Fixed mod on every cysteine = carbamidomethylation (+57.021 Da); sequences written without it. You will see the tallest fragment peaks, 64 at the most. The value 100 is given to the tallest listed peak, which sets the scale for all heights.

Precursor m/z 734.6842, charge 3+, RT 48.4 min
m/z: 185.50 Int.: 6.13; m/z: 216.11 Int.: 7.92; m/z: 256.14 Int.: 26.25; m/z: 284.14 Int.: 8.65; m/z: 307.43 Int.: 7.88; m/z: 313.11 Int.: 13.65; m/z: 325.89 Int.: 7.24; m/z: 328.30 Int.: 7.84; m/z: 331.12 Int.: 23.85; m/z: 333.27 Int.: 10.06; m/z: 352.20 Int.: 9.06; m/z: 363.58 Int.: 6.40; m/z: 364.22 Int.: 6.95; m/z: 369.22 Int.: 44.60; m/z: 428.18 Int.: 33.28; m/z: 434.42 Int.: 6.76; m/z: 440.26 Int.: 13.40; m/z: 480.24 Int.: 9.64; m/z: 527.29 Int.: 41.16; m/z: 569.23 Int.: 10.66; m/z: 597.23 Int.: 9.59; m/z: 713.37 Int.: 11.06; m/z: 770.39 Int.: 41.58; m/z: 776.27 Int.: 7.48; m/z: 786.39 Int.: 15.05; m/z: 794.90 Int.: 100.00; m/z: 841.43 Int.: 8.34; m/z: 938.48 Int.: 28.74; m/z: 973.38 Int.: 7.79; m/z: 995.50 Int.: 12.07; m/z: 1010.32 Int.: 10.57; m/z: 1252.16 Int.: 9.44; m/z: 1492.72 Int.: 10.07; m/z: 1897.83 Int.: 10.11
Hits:
* (+42.01)-SSNPWPPLGDNGPAGWSAPPR [secure, 99%]
PTMs: acetylation on the N-terminus
Elemental formula: C99H140N28O30
Calculated mass: 2201.0290 Da
Error: +0.8 ppm
Cleavages seen: 11 of 20
Source protein: Uncharacterized protein (CTHT_0040850, G0SA34)
Residues: 2-22
Protein's organism: Chaetomium thermophilum
Stretches of unproven order: S1-N3, P6-N11, P19-R21
Assigned peaks:
369.22  y3
440.26  y4
527.29  y5
713.37  y6
770.39  y7
841.43  y8
938.48  y9
995.50  y10
794.90  y16++
331.12  b3
428.18  b4
352.20  y3-NH3
786.39  y16-NH3++
313.11  b3-H2O
597.23  b5-NH3
256.14  internal-PW-CO
284.14  internal-PW
480.24  internal-PPLGD

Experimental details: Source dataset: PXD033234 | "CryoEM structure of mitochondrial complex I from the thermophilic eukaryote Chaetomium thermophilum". Material from Thermochaetoides thermophila was analysed. Proteins were digested with trypsin. The measurements used Orbitrap Fusion Lumos as the mass spectrometer and HCD for fragmentation.